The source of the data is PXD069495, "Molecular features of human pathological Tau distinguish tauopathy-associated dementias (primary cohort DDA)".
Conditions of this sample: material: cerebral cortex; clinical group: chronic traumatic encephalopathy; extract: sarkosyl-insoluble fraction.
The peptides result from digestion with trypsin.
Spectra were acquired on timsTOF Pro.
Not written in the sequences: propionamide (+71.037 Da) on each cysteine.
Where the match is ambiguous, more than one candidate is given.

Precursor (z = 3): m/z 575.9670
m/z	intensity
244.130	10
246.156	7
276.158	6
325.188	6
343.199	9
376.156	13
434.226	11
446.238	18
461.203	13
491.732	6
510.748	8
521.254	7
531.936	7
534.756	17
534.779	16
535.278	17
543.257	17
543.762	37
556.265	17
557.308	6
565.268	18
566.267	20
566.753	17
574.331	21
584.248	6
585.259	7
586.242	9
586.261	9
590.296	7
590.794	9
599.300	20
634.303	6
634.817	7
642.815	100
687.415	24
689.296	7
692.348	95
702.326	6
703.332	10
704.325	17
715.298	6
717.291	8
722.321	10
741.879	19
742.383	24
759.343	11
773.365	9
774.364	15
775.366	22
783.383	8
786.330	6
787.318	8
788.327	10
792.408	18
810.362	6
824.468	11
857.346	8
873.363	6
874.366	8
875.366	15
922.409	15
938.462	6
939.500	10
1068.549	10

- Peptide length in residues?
  Residues: 16.

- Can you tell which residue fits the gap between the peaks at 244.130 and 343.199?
  The step is 99.069; valine (V) has residue mass 99.068 and matches it.

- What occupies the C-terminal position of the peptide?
  Arginine (R)

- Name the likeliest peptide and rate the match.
  AATVVSEEDHLKAEAR
Assignment confidence: 0.99

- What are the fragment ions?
  642.815 [y11++]; 692.348 [y12++]; 687.415 [y6]; 742.383 [y13++ 13C]; 574.331 [y5]; 599.300 [y10++]; 741.879 [y13++]; 446.238 [y4]; 792.408 [y14++]; 535.278 [y9++ 13C]; 534.779 [y9++]; 824.468 [y7]; 244.130 [b3]; 939.500 [y8]; 1068.549 [y9]; 343.199 [b4]; 590.794 [y10-H2O++ 13C]; 246.156 [y2]; 590.296 [y10-H2O++]; 325.188 [b4-H2O]; 557.308 [y5-NH3]; 634.303 [y11-NH3++]

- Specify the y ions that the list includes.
  y2, y4, y5, y6, y7, y8, y9, y10, y11, y12, y13 and y14.

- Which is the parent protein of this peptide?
  Ryanodine receptor 2 (RYR2, Q92736), residues 3330 to 3345.

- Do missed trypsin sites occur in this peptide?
  1 found, after K12.

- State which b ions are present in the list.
  b3 and b4.